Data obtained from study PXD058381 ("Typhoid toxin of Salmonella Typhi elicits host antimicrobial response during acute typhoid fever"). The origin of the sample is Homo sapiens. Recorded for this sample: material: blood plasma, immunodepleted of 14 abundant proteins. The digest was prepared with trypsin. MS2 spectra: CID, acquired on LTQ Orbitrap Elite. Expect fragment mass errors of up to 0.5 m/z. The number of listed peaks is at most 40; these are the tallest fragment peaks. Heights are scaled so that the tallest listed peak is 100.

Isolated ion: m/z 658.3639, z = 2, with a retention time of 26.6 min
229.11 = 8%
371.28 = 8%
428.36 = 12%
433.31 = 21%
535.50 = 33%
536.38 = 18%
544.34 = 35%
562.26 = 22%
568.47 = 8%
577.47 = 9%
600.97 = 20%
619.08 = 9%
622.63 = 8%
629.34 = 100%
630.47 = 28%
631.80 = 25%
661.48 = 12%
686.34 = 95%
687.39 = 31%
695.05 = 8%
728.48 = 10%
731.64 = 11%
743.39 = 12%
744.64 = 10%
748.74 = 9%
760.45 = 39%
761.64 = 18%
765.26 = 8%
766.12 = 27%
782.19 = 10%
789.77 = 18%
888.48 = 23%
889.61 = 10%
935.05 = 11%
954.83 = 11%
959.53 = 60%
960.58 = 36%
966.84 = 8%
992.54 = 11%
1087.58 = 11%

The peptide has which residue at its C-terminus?
K, that is, lysine.

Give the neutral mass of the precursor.
With 1.00728 as the proton mass, (m/z − 1.00728) × 2 = 1314.713 Da.

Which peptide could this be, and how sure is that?
DLQAQVVESAKK
Probability correct: 99%

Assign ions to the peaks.
229.11 [b2]; 433.31 [y4]; 535.50 [y10-H2O²⁺]; 544.34 [y10²⁺ or y5-H2O]; 562.26 [y5]; 600.97 [y11²⁺]; 661.48 [y6]; 743.39 [y7-NH3]; 760.45 [y7]; 761.64 [y7 iso1]; 888.48 [y8]; 889.61 [y8 iso1]; 959.53 [y9]; 960.58 [y9 iso1]; 1087.58 [y10]